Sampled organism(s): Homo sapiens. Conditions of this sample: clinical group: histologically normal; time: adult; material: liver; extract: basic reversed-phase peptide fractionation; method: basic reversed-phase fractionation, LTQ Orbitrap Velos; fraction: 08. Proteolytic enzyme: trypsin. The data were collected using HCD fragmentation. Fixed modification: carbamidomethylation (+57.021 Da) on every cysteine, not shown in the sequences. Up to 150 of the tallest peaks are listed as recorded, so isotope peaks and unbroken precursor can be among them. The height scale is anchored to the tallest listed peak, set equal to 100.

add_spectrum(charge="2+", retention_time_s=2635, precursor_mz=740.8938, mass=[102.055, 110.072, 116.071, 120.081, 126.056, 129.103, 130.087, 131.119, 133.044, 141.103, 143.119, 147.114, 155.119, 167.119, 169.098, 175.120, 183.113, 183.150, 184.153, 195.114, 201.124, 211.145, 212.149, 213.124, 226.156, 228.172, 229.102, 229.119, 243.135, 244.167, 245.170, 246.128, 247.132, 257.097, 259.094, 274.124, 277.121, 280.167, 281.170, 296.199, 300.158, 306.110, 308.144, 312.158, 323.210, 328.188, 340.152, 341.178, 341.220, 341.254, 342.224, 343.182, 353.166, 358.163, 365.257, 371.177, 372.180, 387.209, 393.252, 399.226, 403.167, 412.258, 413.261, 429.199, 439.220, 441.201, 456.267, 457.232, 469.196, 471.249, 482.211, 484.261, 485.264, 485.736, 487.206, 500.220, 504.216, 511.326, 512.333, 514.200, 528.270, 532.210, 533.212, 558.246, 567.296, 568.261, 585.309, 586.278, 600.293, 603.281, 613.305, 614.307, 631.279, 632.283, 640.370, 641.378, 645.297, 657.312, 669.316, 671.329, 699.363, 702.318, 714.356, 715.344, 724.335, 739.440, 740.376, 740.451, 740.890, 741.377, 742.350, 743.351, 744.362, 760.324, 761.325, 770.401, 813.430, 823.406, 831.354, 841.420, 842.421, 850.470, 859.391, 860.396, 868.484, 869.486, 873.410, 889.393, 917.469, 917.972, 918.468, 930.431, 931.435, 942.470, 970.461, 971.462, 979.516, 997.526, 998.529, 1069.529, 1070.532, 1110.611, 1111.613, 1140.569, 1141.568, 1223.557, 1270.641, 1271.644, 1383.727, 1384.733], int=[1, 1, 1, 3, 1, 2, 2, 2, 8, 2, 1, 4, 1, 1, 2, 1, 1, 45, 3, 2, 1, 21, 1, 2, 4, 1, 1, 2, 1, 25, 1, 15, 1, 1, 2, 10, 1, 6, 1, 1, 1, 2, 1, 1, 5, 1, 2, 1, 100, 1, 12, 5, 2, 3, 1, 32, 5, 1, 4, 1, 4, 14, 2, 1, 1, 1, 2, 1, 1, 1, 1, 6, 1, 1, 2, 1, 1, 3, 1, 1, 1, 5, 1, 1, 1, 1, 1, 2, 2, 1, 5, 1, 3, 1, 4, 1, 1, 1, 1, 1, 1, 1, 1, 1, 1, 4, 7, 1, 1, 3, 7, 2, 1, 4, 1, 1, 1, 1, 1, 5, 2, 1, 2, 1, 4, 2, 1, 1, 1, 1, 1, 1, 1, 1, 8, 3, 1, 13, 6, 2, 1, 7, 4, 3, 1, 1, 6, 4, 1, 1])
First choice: PLCIEEVEVAPPK
Probability: 0.99
Monoisotopic mass: 1479.7643 Da; Source protein: All-trans-retinol dehydrogenase [NAD(+)] ADH4 (ADH4, P08319); Position in protein: 21-33; Protein's organism: Homo sapiens; Neutral mass: 1479.773 Da; Residues the ladder does not order: E6-V7
Peak identities:
Imm-E: 102.055
y1-H2O: 129.103
y1-NH3: 130.087
Imm-C(cam): 133.044
int. AP-CO: 141.103
y1: 147.114
int. PP-CO: 167.119
int. AP: 169.098
a2: 183.150
a2 isotope: 184.153
int. PP: 195.114
int. EV-CO: 201.124
b2: 211.145
b2 isotope: 212.149
y2-H2O: 226.156
int. EV: 229.119
int. IE: 243.135
y2: 244.167
y2 isotope: 245.170
int. LC-CO: 246.128
int. LC-CO isotope: 247.132
int. EE: 259.094
int. LC: 274.124
int. EVA: 300.158
y3-H2O: 323.210
int. VEV: 328.188
int. EEV-H2O: 340.152
y3: 341.220
y3 isotope: 342.224
a3: 343.182
b3-H2O: 353.166
int. EEV: 358.163
b3: 371.177
int. IEE: 372.180
int. LCI: 387.209
int. VEVA: 399.226
int. CIE: 403.167
y4: 412.258
y4 isotope: 413.261
a4: 456.267
int. EVEV: 457.232
int. IEEV: 471.249
b4: 484.261
b4 isotope: 485.264
int. EEVE: 487.206
y5: 511.326
y5 isotope: 512.333
int. CIEE: 532.210
int. CIEE isotope: 533.212
a5: 585.309
b5: 613.305
b5 isotope: 614.307
y6: 640.370
y6 isotope: 641.378
b6-H2O: 724.335
parent++: 740.890
b7-H2O: 823.406
b7: 841.420
b7 isotope: 842.421
y8-H2O: 850.470
y8: 868.484
y8 isotope: 869.486
a8: 942.470
b8: 970.461
b8 isotope: 971.462
y9-H2O: 979.516
y9: 997.526
y9 isotope: 998.529
b9: 1069.529
b9 isotope: 1070.532
y10: 1110.611
y10 isotope: 1111.613
b10: 1140.569
b10 isotope: 1141.568
y11: 1270.641
y11 isotope: 1271.644
y12: 1383.727
y12 isotope: 1384.733